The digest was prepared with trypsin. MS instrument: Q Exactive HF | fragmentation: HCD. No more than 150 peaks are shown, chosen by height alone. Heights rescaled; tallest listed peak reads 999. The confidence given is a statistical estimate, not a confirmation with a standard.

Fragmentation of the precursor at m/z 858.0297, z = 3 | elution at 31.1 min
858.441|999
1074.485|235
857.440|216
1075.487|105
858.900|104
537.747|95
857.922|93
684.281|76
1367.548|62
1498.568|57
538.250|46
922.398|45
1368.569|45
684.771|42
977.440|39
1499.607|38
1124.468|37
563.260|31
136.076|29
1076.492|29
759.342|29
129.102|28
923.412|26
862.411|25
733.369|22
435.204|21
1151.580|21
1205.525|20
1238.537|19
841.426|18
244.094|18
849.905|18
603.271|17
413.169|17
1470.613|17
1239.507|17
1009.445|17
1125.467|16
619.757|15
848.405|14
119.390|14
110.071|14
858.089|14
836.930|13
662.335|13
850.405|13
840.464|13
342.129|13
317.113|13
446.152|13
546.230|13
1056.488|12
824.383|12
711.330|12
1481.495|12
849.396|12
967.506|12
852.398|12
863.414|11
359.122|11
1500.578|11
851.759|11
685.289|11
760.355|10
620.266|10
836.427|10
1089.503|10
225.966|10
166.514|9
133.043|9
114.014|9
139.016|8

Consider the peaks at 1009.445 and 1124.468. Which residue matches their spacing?
The residue matching the gap of 115.023 is aspartate (D), residue mass 115.027.

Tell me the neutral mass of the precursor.
Neutral mass: 2571.067 Da; formula: (m/z − 1.00728) × 3.

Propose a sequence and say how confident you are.
SVDRDWYSDNEMPDEAVQAGC(+57.02)K
Match confidence: 99%
Not ruled out: -

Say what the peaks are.
y4: 435.204
y5 +Q: 563.260
y6 +V: 662.335
y7 +A: 733.369
y8 +E: 862.411
y9 +D: 977.440
y10 +P: 1074.485
y10^2: 537.747
y11 +M: 1205.525
y11^2: 603.271
b6: 759.342
b7 +Y: 922.398
b8 +S: 1009.445
b9 +D: 1124.468
b10^2 +N: 619.757
b11 +E: 1367.548
b11^2: 684.281
b12 +M: 1498.568
y1-H2O: 129.102
y5-NH3: 546.230
y10-H2O: 1056.488
NE internal: 244.094
PDE internal: 342.129
DNE internal: 359.122
PDEA internal: 413.169
SDNE internal: 446.152
imm(C(cam)): 133.043
imm(Y): 136.076
y10^2 isotope: 538.250
y8 isotope: 863.414
y10 isotope: 1075.487
y10 2nd isotope: 1076.492
b9 isotope: 1125.467

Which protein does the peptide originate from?
Alkaline phosphatase (F2P81_013289, A0A6A4SWZ4), residues 207 to 228 (not unique: other genes encoding it, 2).